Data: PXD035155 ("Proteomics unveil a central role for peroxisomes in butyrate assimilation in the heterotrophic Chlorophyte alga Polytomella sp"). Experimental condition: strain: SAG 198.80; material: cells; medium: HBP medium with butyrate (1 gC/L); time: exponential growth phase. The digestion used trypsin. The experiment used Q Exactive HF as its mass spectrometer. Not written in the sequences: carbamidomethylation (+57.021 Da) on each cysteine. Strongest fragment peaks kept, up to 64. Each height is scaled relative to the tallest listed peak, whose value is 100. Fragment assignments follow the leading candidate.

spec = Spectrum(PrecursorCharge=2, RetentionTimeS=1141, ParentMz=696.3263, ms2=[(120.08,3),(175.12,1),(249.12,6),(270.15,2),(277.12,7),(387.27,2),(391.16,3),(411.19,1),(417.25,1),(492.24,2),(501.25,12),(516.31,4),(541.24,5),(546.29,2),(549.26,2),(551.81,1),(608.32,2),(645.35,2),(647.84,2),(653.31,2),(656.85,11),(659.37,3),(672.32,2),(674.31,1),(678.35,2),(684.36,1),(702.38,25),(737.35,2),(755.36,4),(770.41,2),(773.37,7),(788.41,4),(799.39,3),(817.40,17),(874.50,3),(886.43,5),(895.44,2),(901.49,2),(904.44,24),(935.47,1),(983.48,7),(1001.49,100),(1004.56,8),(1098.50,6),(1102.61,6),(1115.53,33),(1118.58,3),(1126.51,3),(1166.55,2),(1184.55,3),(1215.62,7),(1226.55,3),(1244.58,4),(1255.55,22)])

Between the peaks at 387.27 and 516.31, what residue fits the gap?
With a residue mass of 129.04, glutamate (E) matches the gap of 129.04.

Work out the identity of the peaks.
175.12,y(1)+ +R
387.27,y(3)+ +VL
516.31,y(4)+ +E
702.38,y(6)+ +GE
817.40,y(7)+ +D
904.44,y(8)+ +S
1001.49,y(9)+ +P
501.25,y(9)++
1115.53,y(10)+ +N
1244.58,y(11)+ +E
277.12,b(2)+ +FE
391.16,b(3)+ +N
799.39,y(7)-H2O+
886.43,y(8)-H2O+
983.48,y(9)-H2O+
492.24,y(9)-H2O++
1098.50,y(10)-NH3+
549.26,y(10)-H2O++
249.12,a(2)+
120.08,immonium F

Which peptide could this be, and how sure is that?
1) FENPSDGEEVLR (prob. 99%)

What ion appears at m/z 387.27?
At m/z 387.27 the ion is y(3)+, which denotes the last 3 residues (VLR), charge 1+.